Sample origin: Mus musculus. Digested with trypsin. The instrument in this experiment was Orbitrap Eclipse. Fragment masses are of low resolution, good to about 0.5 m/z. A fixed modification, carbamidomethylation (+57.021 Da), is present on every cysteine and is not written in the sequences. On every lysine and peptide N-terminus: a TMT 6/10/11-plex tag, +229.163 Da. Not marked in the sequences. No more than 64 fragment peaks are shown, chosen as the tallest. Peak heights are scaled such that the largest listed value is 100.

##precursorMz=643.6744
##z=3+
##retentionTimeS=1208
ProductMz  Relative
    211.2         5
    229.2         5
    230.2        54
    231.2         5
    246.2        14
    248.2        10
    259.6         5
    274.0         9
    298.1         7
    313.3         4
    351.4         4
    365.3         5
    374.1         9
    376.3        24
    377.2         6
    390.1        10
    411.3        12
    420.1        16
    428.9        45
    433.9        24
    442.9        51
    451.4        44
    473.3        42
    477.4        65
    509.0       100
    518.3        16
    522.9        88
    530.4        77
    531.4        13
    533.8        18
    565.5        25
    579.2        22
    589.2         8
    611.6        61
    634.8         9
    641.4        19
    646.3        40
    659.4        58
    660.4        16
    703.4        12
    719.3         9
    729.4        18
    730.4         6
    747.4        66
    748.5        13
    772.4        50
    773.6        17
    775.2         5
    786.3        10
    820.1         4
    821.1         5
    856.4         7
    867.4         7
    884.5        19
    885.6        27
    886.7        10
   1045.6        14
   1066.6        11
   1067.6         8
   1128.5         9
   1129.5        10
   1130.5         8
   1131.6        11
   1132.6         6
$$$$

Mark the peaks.
376.3,y1
473.3,y2
530.4,y3
659.4,y4
772.4,y5
885.6,y6
1045.6,y7
428.9,y9+++
390.1,b1
518.3,b2
259.6,b2++
646.3,b3
747.4,b4
884.5,b5
442.9,b5++
522.9,b6++
579.2,b7++
641.4,y4-H2O
867.4,b5-NH3
719.3,a4
856.4,a5
377.2,y1 M+1
531.4,y3 M+1
660.4,y4 M+1
748.5,b4 M+1
773.6,y5 M+1
886.7,y6 M+1

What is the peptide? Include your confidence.
* CQQTHCIIEGPK, 99%

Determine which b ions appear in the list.
b1, b2, b3, b4, b5, b6 and b7.

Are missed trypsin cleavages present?
Missed cleavages: none.

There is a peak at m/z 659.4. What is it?
For m/z 659.4, the assignment is y4: the last 4 residues (EGPK), charge 1+.